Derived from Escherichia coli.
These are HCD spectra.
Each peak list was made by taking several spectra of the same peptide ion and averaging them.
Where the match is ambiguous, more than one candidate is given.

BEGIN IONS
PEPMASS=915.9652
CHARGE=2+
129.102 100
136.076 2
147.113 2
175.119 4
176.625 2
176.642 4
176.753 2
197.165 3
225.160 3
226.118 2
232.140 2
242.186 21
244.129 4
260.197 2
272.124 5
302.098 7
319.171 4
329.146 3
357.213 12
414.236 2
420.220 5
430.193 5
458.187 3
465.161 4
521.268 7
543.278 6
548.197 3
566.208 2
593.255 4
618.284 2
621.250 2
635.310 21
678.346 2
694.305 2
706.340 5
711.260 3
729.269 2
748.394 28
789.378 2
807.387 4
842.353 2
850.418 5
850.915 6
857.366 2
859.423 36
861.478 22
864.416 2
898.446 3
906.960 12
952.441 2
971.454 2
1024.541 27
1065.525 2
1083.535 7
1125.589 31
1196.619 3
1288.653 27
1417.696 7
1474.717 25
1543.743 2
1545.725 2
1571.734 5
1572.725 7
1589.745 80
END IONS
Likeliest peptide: IKN(+0.98)GEYTYIINTTSGR, probability 0.99
Modifications: deamidation on N3
Matched intensity: 74%
Species: Escherichia coli
Fragment matches: 175.12 (y_1); 232.14 (y_2); 319.17 (y_3); 420.22 (y_4); 521.27 (y_5); 635.31 (y_6); 748.39 (y_7); 861.48 (y_8); 1024.54 (y_9); 1125.59 (y_10); 1288.65 (y_11); 1417.70 (y_12); 1474.72 (y_13); 1589.75 (y_14); 859.42 (y_15^2+); 242.19 (b_2); 357.21 (b_3); 414.24 (b_4); 543.28 (b_5); 706.34 (b_6); 807.39 (b_7); 1083.54 (b_9); 1196.62 (b_10); 618.28 (y_6-NH3); 1571.73 (y_14-H2O); 1572.73 (y_14-NH3); 850.42 (y_15-H2O^2+); 850.92 (y_15-NH3^2+); 225.16 (b_2-NH3); 789.38 (b_7-H2O); 952.44 (b_8-H2O); 1065.53 (b_9-H2O); 678.35 (a_6); 906.96 (parent-H2O^2+); 244.13 (KN(+0.98) internal); 302.10 (N(+0.98)GE internal); 430.19 (KN(+0.98)GE internal); 465.16 (N(+0.98)GEY internal); 136.08 (Y immonium)